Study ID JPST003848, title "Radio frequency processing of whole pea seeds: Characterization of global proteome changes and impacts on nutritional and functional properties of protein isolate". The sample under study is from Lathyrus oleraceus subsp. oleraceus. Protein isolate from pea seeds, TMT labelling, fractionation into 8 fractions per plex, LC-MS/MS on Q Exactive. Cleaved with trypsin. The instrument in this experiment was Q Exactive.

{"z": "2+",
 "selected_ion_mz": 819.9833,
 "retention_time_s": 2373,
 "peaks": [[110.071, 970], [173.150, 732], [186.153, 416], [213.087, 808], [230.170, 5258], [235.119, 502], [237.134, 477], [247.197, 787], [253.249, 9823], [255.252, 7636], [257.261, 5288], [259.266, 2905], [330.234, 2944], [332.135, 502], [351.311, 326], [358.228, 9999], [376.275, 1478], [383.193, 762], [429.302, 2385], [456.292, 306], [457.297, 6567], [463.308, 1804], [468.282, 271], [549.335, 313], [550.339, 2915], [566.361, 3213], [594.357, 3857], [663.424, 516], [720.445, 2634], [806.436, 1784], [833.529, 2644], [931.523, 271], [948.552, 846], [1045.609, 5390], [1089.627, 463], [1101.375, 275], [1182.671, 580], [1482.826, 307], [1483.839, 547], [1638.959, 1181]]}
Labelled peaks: 376.275 (y1) | 463.308 (y2) | 550.339 (y3) | 663.424 (y4) | 720.445 (y5) | 833.529 (y6) | 948.552 (y7) | 1045.609 (y8) | 1182.671 (y9) | 358.228 (b1) | 457.297 (b2) | 594.357 (b3) | 806.436 (b5) | 1089.627 (b8) | 931.523 (y7-NH3) | 330.234 (a1) | 429.302 (a2) | 566.361 (a3) | 1638.959 (parent) | 213.087 (int(PD)) | 235.119 (int(HP)) | 237.134 (int(VH)) | 383.193 (int(PDIG)) | 110.071 (immonium H) | 230.170 (whole tag)
Peptide: (tmt)-QVHPDIGISSK(tmt)
Est. probability: 0.99
Runners-up: none
Precursor mass error: +0.9 ppm
Intensity explained: 66%
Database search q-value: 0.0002
Observed mass: 1637.952 Da
Order taken from the database: none